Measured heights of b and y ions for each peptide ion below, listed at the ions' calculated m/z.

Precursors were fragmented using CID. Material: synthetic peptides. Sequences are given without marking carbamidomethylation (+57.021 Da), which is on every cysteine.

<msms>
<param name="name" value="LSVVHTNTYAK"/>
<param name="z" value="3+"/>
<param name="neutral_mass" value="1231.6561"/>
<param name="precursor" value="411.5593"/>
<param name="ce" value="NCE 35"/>
<mz_array>147.113 191.110 201.123 218.150 241.634 268.663 298.656 300.192 319.187 349.179 376.208 381.213 417.709 426.732 467.243 482.261 508.264 536.319 543.783 596.304 637.367 697.352 751.410 834.410 852.457 933.479 1015.521</mz_array>
<intensity_array>2 1 58 2 1 6 1 3 2 5 5 3 45 1 100 4 49 3 4 5 1 14 1 8 1 1 1</intensity_array>
<assignment>"y1+" "y3++" "b2+" "y2+" "y4++" "b5++" "y5++" "b3+" "b6++" "y6++" "b7++" "y3+" "y7++" "b8++" "y8++" "y4+" "b9++" "b5+" "b10++" "y5+" "b6+" "y6+" "b7+" "y7+" "b8+" "y8+" "b9+"</assignment>
</msms>

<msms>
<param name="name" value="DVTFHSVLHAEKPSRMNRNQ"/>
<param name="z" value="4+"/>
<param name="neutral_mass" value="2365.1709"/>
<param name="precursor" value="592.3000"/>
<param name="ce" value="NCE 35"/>
<mz_array>209.114 215.103 261.119 266.135 273.473 302.484 316.150 331.656 344.158 346.179 377.533 393.693 409.706 417.220 420.547 444.226 450.235 453.222 455.570 501.749 518.764 531.263 554.283 560.630 565.796 600.278 612.646 618.804 630.317 635.327 650.660 662.304 665.836 682.852 687.310 718.032 734.365 740.708 786.378 790.907 818.405 840.442 883.958 899.462 905.437 918.465 952.487 975.486 1002.490 1036.521 1053.537 1107.558 1110.558 1130.585 1236.601 1259.627 1364.696</mz_array>
<intensity_array>1 9 1 1 1 1 7 1 1 1 1 1 2 3 1 15 1 3 2 30 15 8 24 24 29 6 2 4 34 3 3 5 80 6 7 100 45 23 11 25 1 15 36 13 1 1 7 1 1 2 1 1 1 1 1 1 1</intensity_array>
<assignment>"y3++" "b2+" "y2+" "y4++" "y6+++" "y7+++" "b3+" "y5++" "b6++" "b9+++" "y9+++" "b7++" "y6++" "y3+" "y10+++" "y11+++" "b8++" "y7++" "b12+++" "y8++" "b9++" "y4+" "b10++" "y14+++" "y9++" "b5+" "b16+++" "b11++" "y10++" "y16+++" "b17+++" "y5+" "y11++" "b12++" "b6+" "y18+++" "y12++" "b19+++" "b7+" "y13++" "y6+" "y14++" "y15++" "b8+" "y7+" "b16++" "y16++" "b17++" "y8+" "b9+" "b18++" "b10+" "b19++" "y9+" "b11+" "y10+" "b12+"</assignment>
</msms>

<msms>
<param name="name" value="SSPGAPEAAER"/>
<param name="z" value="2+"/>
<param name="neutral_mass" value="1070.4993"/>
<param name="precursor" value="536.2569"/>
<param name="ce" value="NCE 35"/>
<mz_array>175.071 175.119 272.124 304.162 329.146 372.188 375.199 400.183 400.698 446.236 449.225 492.741 497.235 575.278 626.278 672.331 697.315 743.368 768.352 800.390 897.395 897.442</mz_array>
<intensity_array>1 1 1 1 1 1 1 6 1 1 100 1 1 1 1 14 1 1 1 1 2 2</intensity_array>
<assignment>"b2+" "y1+" "b3+" "y2+" "b4+" "y7++" "y3+" "b5+" "y8++" "y4+" "y9++" "y10++" "b6+" "y5+" "b7+" "y6+" "b8+" "y7+" "b9+" "y8+" "b10+" "y9+"</assignment>
</msms>

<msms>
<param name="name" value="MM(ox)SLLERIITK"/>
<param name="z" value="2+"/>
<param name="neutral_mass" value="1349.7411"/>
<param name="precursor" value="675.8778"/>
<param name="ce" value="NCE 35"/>
<mz_array>248.160 279.083 361.245 366.115 380.240 439.217 474.329 479.199 493.324 495.759 536.840 552.301 592.283 602.825 610.358 630.430 721.326 759.472 872.556 877.427 985.640 990.511 1072.672 1103.595 1204.643 1219.708</mz_array>
<intensity_array>29 18 14 9 2 15 14 8 6 14 20 19 16 22 25 99 8 33 44 16 17 34 40 100 44 2</intensity_array>
<assignment>"y2+" "b2+" "y3+" "b3+" "y6++" "b7++" "y4+" "b4+" "y8++" "b8++" "y9++" "b9++" "b5+" "b10++" "y10++" "y5+" "b6+" "y6+" "y7+" "b7+" "y8+" "b8+" "y9+" "b9+" "b10+" "y10+"</assignment>
</msms>

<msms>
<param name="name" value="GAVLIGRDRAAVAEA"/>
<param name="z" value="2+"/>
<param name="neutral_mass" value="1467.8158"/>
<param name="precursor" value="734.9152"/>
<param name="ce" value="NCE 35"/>
<mz_array>228.134 290.135 334.216 341.218 344.193 389.203 454.302 460.240 469.780 479.757 505.299 508.268 511.324 531.277 540.817 564.810 590.352 621.352 625.870 667.425 687.378 690.391 706.404 782.452 802.405 938.553 958.506 1009.590 1015.528 1080.627 1128.612 1179.696 1241.696</mz_array>
<intensity_array>6 1 1 11 1 1 4 2 19 2 8 3 4 2 9 4 24 13 7 14 97 76 4 100 15 6 2 2 6 1 3 1 1</intensity_array>
<assignment>"b3+" "y3+" "b7++" "b4+" "y7++" "y4+" "b5+" "y5+" "b9++" "y9++" "b10++" "y10++" "b6+" "y6+" "b11++" "y11++" "b12++" "y12++" "b13++" "b7+" "y7+" "b14++" "y14++" "b8+" "y8+" "b9+" "y9+" "b10+" "y10+" "b11+" "y11+" "b12+" "y12+"</assignment>
</msms>

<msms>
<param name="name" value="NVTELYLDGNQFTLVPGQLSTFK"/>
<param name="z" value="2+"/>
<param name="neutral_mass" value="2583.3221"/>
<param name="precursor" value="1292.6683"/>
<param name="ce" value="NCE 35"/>
<mz_array>395.229 444.209 482.261 557.293 595.345 595.843 669.377 720.356 723.404 733.406 780.425 790.428 818.938 833.440 876.452 877.478 948.467 976.546 1005.489 1014.525 1071.068 1089.630 1119.532 1135.589 1190.678 1235.647 1247.590 1337.746 1394.659 1465.805 1495.706 1579.848 1608.790 1636.869 1707.859 1751.896 1804.912 1861.933 1864.980 1989.992</mz_array>
<intensity_array>1 1 2 1 2 2 1 1 1 1 1 1 1 1 1 100 1 23 1 1 1 4 1 1 5 1 3 3 3 1 3 1 7 3 30 2 1 1 1 1</intensity_array>
<assignment>"y3+" "b4+" "y4+" "b5+" "y5+" "y11++" "y12++" "b6+" "y6+" "y13++" "y7+" "y14++" "y15++" "b7+" "y16++" "y8+" "b8+" "y9+" "b9+" "y18++" "y19++" "y10+" "b10+" "y20++" "y11+" "y22++" "b11+" "y12+" "b12+" "y13+" "b13+" "y14+" "b14+" "y15+" "b15+" "y16+" "b16+" "b17+" "y17+" "b18+"</assignment>
</msms>

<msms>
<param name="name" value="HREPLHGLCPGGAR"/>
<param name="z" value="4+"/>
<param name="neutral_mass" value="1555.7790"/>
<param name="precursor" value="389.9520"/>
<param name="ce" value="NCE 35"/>
<mz_array>123.582 147.587 152.092 174.092 175.119 212.109 229.130 246.156 257.473 276.481 294.167 303.178 308.820 309.145 314.175 317.177 346.515 360.199 365.687 367.519 378.866 385.706 394.198 399.870 414.217 418.877 421.880 423.210 437.884 457.252 461.563 462.727 470.759 473.914 520.263 550.775 567.795 617.282 627.812 633.347 770.406 827.427</mz_array>
<intensity_array>1 1 1 1 1 1 43 1 1 1 1 14 1 7 4 1 1 14 2 100 1 1 1 1 3 13 1 1 1 50 2 1 19 1 1 66 2 1 1 1 1 1</intensity_array>
<assignment>"y2++" "b2++" "y3++" "b4+++" "y1+" "b3++" "y5++" "y2+" "b6+++" "b7+++" "b2+" "y3+" "y9+++" "y6++" "b8+++" "b5++" "y10+++" "y4+" "y7++" "b9+++" "y11+++" "b6++" "y8++" "b10+++" "b7++" "b11+++" "y12+++" "b3+" "b12+++" "y5+" "b13+++" "y9++" "b8++" "y13+++" "b4+" "b9++" "y11++" "y6+" "b11++" "b5+" "b6+" "b7+"</assignment>
</msms>

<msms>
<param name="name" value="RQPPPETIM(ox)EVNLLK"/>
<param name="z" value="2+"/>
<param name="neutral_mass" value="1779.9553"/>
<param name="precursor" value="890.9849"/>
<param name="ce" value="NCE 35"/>
<mz_array>260.197 285.167 373.281 382.220 403.711 460.253 479.272 487.324 488.281 533.771 576.325 586.392 598.292 603.326 647.827 700.379 704.848 705.368 715.435 748.905 761.390 806.416 812.934 817.932 862.470 919.500 975.554 1066.535 1076.602 1195.578 1205.645 1294.646 1302.697 1399.750 1408.689 1496.803 1521.773 1624.861 1634.857</mz_array>
<intensity_array>6 25 10 4 3 3 3 14 7 2 3 18 15 2 12 11 21 41 14 8 100 12 5 37 20 29 3 11 16 19 3 26 2 9 24 30 17 9 6</intensity_array>
<assignment>"y2+" "b2+" "y3+" "b3+" "b7++" "b8++" "b4+" "y4+" "y8++" "b9++" "b5+" "y5+" "b10++" "y10++" "b11++" "y12++" "b12++" "b6+" "y6+" "y13++" "b13++" "b7+" "y14++" "b14++" "y7+" "b8+" "y8+" "b9+" "y9+" "b10+" "y10+" "b11+" "y11+" "y12+" "b12+" "y13+" "b13+" "y14+" "b14+"</assignment>
</msms>

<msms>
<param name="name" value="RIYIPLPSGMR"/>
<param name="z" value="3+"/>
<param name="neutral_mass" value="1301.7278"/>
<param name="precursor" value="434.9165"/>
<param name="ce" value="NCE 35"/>
<mz_array>175.119 182.094 217.132 270.192 273.674 274.136 306.159 322.200 363.181 378.742 379.205 427.268 433.256 450.213 470.784 499.295 517.279 546.340 547.266 564.815 643.393 660.350 756.477 757.403</mz_array>
<intensity_array>6 1 1 1 1 91 2 100 5 52 28 3 1 4 4 1 1 18 71 1 1 1 35 21</intensity_array>
<assignment>"y1+" "y3++" "b3++" "b2+" "b4++" "y5++" "y2+" "b5++" "y3+" "b6++" "y7++" "b7++" "b3+" "y4+" "b8++" "b9++" "y9++" "b4+" "y5+" "b10++" "b5+" "y6+" "b6+" "y7+"</assignment>
</msms>

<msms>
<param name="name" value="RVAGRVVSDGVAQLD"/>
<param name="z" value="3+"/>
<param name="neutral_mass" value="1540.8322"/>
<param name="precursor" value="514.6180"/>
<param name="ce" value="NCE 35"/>
<mz_array>164.111 247.129 256.177 270.672 320.206 327.214 369.740 375.187 384.235 413.256 446.225 470.770 499.281 540.336 545.293 548.815 584.333 602.314 639.405 648.363 693.373 704.905 717.341 738.473 804.373 825.505 903.442 940.532 1002.510</mz_array>
<intensity_array>1 8 1 1 1 1 1 2 1 1 3 88 1 1 1 10 8 1 1 100 1 7 1 1 1 1 1 1 1</intensity_array>
<assignment>"b3++" "y2+" "b2+" "b5++" "b6++" "b3+" "b7++" "y3+" "b4+" "b8++" "y4+" "b9++" "b10++" "b5+" "y5+" "b11++" "b12++" "y6+" "b6+" "b13++" "y14++" "b14++" "y7+" "b7+" "y8+" "b8+" "y9+" "b9+" "y10+"</assignment>
</msms>

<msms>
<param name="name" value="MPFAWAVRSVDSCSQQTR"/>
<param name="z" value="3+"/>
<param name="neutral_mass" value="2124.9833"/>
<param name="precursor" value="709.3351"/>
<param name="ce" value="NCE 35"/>
<mz_array>229.101 266.646 276.167 310.162 376.169 390.177 404.225 433.693 447.206 480.250 491.206 523.766 532.284 573.300 584.257 619.316 630.813 633.285 662.307 674.329 747.360 754.345 779.346 797.861 803.391 840.400 861.890 866.378 875.918 949.452 959.492 976.443 981.405 997.979 1046.524 1080.474 1145.592 1167.506 1260.619 1347.651 1507.682 1594.714</mz_array>
<intensity_array>2 1 3 2 19 3 4 4 15 6 2 7 12 9 2 10 18 25 15 9 60 3 7 3 4 100 11 32 77 90 5 7 23 79 2 3 2 4 1 1 1 1</intensity_array>
<assignment>"b2+" "y4++" "y2+" "y5++" "b3+" "y6++" "y3+" "y7++" "b4+" "b8++" "y8++" "b9++" "y4+" "b10++" "y10++" "y5+" "b11++" "b5+" "y11++" "b12++" "y13++" "b13++" "y6+" "b14++" "b7+" "y14++" "b15++" "y7+" "y15++" "y16++" "b8+" "b17++" "y8+" "y17++" "b9+" "y9+" "b10+" "y10+" "b11+" "b12+" "b13+" "b14+"</assignment>
</msms>

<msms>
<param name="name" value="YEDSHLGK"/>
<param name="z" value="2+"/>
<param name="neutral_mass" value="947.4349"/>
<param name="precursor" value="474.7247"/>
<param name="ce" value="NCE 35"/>
<mz_array>147.113 204.134 271.158 293.113 317.218 328.672 373.161 393.193 401.672 408.140 454.277 495.172 541.309 632.231 656.336 745.315 785.379 802.337</mz_array>
<intensity_array>2 9 1 27 9 2 1 3 1 7 4 1 12 7 100 16 17 6</intensity_array>
<assignment>"y1+" "y2+" "y5++" "b2+" "y3+" "y6++" "b6++" "y7++" "b7++" "b3+" "y4+" "b4+" "y5+" "b5+" "y6+" "b6+" "y7+" "b7+"</assignment>
</msms>